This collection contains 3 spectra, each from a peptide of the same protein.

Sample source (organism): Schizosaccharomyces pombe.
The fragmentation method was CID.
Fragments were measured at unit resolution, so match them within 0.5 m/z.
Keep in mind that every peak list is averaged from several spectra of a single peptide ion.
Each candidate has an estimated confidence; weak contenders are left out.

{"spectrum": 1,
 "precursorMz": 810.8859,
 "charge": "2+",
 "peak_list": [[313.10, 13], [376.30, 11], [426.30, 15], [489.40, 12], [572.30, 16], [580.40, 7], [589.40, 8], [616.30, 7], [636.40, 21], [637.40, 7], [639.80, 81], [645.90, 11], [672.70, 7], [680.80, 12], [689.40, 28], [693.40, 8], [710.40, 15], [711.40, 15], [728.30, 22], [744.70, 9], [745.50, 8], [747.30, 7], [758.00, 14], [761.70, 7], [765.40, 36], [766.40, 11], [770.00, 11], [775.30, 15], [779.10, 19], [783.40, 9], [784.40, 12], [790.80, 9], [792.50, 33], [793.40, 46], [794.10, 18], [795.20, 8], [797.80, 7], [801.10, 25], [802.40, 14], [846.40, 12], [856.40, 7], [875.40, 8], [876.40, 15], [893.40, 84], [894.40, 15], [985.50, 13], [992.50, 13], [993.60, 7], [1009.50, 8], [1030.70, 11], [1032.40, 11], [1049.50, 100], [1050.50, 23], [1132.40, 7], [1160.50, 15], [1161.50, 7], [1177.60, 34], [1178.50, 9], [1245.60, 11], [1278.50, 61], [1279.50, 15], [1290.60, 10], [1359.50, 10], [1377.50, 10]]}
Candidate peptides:
1) NESLQGVQEM[Oxidation]LNSR, near certain, 99%
Peak labels: 1049.50 (y9), 893.40 (y7), 765.40 (y6), 1177.60 (y10), 689.40 (y12^2), 1050.50 (y9 iso1), 728.30 (b7), 636.40 (y5), 572.30 (b5), 711.40 (b7-17), 894.40 (y7 iso1), 426.30 (b4-18), 876.40 (y7-17), 710.40 (b7-18), 313.10 (b3-18), 992.50 (y8), 985.50 (b9), 489.40 (y4), 376.30 (y3), 766.40 (y6 iso1), 645.90 (y11^2), 1245.60 (b11), 1359.50 (b12), 1290.60 (y11), 1178.50 (y10 iso1), 875.40 (y7-18), 589.40 (y10^2), 1132.40 (b10), 747.30 (y6-18), 856.40 (b8), 637.40 (y5 iso1), 993.60 (y8 iso1), 580.40 (y10-18^2)

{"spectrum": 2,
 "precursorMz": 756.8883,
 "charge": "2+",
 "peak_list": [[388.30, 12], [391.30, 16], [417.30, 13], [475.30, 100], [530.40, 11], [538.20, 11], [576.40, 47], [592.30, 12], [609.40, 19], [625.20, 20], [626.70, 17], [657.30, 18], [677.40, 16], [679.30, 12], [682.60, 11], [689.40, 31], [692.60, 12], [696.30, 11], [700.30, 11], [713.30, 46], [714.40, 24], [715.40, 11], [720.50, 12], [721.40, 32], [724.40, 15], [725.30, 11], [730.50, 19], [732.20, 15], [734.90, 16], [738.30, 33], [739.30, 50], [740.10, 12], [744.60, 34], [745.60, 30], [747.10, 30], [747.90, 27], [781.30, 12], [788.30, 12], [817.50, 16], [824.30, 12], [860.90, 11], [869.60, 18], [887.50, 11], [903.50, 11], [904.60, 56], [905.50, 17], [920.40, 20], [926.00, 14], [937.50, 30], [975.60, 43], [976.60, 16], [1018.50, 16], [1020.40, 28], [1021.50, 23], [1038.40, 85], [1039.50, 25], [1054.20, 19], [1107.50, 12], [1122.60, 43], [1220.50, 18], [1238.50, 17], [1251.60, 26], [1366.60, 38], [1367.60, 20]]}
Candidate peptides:
1) NFEFASQLTSLQK, near certain, 99%
Peak labels: 475.30 (y4), 1038.40 (b9), 904.60 (y8), 576.40 (y5), 975.60 (y9), 1122.60 (y10), 1366.60 (b12), 689.40 (y6), 937.50 (b8), 1020.40 (b9-18), 1251.60 (y11), 1039.50 (b9 iso1), 1367.60 (b12 iso1), 920.40 (b8-17), 609.40 (b5), 1220.50 (b11-18), 905.50 (y8 iso1), 1238.50 (b11), 817.50 (y7), 976.60 (y9 iso1), 391.30 (b3), 388.30 (y3), 824.30 (b7), 592.30 (b5-17), 679.30 (b6-17), 1107.50 (b10-18), 887.50 (y8-17), 696.30 (b6), 538.20 (b4)

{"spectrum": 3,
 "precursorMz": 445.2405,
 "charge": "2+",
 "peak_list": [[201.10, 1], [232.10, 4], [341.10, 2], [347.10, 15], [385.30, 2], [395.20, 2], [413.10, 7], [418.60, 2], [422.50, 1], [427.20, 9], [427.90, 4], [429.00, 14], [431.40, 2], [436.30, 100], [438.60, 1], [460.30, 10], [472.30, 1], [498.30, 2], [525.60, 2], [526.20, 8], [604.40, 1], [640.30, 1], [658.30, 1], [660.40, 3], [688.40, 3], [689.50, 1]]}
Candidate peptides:
1) QTSLIDGR, near certain, 99%
Peak labels: 436.30 (prec-18^2), 347.10 (y3), 460.30 (y4), 526.20 (b5-17), 413.10 (b4-17), 232.10 (y2), 660.40 (y6), 658.30 (b6)

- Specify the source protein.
  Periodic tryptophan protein 2 homolog (SPBC713.04c, Q9C1X1).

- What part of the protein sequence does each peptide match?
  QTSLIDGR (543-550), NESLQGVQEMLNSR (614-627), NFEFASQLTSLQK (807-819).

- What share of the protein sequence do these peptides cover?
  Covered: 35 of 854 residues = 4%.